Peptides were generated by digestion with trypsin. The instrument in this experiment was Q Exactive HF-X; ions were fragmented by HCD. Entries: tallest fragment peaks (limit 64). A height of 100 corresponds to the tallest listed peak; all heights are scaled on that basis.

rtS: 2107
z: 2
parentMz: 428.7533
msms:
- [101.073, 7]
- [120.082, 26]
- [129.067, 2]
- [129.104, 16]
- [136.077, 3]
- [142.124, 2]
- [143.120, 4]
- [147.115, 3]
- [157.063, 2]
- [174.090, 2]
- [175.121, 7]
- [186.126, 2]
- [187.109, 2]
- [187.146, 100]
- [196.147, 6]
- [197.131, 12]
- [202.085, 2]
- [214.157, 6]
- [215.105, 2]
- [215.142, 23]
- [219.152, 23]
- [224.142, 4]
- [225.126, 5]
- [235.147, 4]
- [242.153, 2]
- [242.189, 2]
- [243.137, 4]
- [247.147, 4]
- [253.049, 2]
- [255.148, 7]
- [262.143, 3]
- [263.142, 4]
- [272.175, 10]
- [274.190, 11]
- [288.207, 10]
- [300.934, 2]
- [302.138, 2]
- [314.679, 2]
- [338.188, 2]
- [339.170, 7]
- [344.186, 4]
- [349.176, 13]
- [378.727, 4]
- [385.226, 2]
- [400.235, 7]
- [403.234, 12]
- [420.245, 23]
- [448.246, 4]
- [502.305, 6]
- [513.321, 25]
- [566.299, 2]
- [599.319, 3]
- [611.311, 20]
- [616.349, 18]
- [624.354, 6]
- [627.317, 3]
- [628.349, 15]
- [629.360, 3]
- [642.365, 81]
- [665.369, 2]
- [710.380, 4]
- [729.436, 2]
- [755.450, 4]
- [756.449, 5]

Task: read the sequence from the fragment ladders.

The precursor m/z of 428.7533 at charge 2+ translates to a neutral mass of 855.492 Da.

The y series is read from the C-terminus and starts from water plus a proton (19.018):
y1 175.121: +156.103 = R
y2 272.175: +97.054 = P
y3 400.235: +128.060 = Q
y4 513.321: +113.086 = L/I
y5 642.365: +129.044 = E
y6 755.450: +113.085 = L/I
Between the last y ion and the whole peptide (MH+): 101.05 = T

Start at 1.007 (a proton) and follow the b series from the N-terminus:
b2 215.142: +214.135 = a gap (could be L/I + T, in either order)
b3 344.186: +129.044 = E

Peptide: TLEIQPR | calculated mass: 855.481 Da. The mass differences alone cannot distinguish L from I.

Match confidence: secure, 99%
Annotation: 101.073 = immonium Q | 175.121 = y1 | 187.146 = a2 | 197.131 = b2-H2O | 214.157 = int IQ-CO | 215.142 = b2 | 225.126 = int LE-H2O | 242.153 = int IQ | 243.137 = int LE | 255.148 = y2-NH3 | 272.175 = y2 | 344.186 = b3 | 400.235 = y3 | 513.321 = y4 | 624.354 = y5-H2O | 642.365 = y5 | 755.450 = y6